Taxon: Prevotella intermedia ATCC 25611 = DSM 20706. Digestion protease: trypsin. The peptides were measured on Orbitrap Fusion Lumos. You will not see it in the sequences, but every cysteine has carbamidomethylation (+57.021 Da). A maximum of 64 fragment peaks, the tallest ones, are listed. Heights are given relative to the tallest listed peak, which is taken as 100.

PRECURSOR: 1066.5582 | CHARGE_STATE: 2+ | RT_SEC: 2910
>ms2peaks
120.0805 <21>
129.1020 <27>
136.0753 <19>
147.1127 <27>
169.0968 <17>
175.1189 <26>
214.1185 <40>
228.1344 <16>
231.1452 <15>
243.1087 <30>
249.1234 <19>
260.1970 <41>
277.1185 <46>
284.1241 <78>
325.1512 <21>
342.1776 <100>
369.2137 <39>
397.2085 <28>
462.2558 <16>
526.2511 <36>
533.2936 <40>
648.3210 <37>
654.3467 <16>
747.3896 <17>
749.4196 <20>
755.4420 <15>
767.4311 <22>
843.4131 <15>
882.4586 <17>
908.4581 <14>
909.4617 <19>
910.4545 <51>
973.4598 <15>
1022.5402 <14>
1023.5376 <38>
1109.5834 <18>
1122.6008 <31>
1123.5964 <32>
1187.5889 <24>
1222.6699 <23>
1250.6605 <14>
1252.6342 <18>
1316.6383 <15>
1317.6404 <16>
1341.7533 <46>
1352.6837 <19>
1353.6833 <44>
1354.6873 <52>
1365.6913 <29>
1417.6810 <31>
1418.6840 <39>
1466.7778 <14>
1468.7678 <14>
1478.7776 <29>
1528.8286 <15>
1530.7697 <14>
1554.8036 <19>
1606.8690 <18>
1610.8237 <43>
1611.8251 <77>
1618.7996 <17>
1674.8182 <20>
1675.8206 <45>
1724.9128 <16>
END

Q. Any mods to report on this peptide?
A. None.

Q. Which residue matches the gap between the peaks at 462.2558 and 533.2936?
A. The peaks are 71.0378 apart, matching alanine (A) with residue mass 71.0371.

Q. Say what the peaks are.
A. 284.1241 (b3), 910.4545 (y8), 260.1970 (y2), 533.2936 (y5), 369.2137 (a4), 1023.5376 (y9), 648.3210 (y6), 526.2511 (b5), 1123.5964 (y10 isotope), 1122.6008 (y10), 1478.7776 (y13), 1365.6913 (y12), 397.2085 (b4), 129.1020 (y1-H2O), 147.1127 (y1), 1222.6699 (b11), 767.4311 (b7), 749.4196 (b7-H2O), 136.0753 (imm Y), 1109.5834 (b10), 1606.8690 (y14), 169.0968 (b2), 747.3896 (y7), 882.4586 (b8), 462.2558 (y4), 654.3467 (b6), 1250.6605 (y11), 1466.7778 (b13-H2O)

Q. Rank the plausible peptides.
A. PADIEKLDQVLYVDASDLK
Probability: 99%

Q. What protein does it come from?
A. Uncharacterized protein (CUB97_05670, A0A2M8M971), residues 823 to 841; the same sequence is also encoded elsewhere (other genes: 1).

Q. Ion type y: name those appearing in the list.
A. y1, y2, y4, y5, y6, y7, y8, y9, y10, y11, y12, y13 and y14.